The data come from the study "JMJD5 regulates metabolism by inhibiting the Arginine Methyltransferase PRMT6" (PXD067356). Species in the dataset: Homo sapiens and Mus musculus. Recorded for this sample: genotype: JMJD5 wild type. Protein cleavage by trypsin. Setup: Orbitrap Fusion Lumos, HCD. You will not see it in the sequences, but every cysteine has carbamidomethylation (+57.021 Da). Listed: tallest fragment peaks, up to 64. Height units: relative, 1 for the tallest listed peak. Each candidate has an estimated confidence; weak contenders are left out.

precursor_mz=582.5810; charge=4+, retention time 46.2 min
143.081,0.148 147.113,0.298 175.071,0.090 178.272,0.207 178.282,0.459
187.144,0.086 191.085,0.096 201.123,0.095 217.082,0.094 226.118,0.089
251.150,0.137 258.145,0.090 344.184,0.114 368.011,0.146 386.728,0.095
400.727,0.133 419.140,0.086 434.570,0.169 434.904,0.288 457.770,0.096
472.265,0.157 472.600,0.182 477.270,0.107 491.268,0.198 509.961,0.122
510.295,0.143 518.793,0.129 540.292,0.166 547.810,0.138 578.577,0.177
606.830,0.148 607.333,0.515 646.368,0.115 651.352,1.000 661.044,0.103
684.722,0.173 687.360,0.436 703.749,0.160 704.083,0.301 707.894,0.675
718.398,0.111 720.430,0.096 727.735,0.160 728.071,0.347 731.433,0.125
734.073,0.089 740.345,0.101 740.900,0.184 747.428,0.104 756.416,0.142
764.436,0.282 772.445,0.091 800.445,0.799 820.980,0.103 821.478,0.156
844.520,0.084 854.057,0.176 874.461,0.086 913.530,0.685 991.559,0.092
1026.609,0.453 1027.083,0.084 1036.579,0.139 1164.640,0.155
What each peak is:
- y1+, 147.113
- a2+, 191.085
- internal SL, 201.123
- internal LH, 251.150
- y2-H2O+, 258.145
- b6++, 344.184
- b7++, 400.727
- y11+++, 434.570
- y12+++, 472.265
- y12+++ isotope, 472.600
- y13+++, 509.961
- y13+++ isotope, 510.295
- y9++, 518.793
- b11++, 646.368
- y11++, 651.352
- b17+++, 661.044
- b18+++, 684.722
- b6+, 687.360
- y18+++, 703.749
- y18+++ isotope, 704.083
- y12++, 707.894
- b19+++, 727.735
- b19+++ isotope, 728.071
- y19+++, 747.428
- y13++, 764.436
- a7+, 772.445
- b7+, 800.445
- y14++, 820.980
- y14++ isotope, 821.478
- b8+, 913.530
- b9+, 1026.609
- y9+, 1036.579
- y10+, 1164.640
Sequence: SMQRLALILHQLGRYSLAEK (near certain)
Elemental formula: C103H175N31O28S
Calculated mass: 2326.2944 Da
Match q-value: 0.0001
Protein match: Tetratricopeptide repeat protein 7B (TTC7B, Q86TV6)
Taxon: Homo sapiens
Neutral mass: 2326.295 Da
Order not fixed by the main ion series: Q3-A6, L12-L17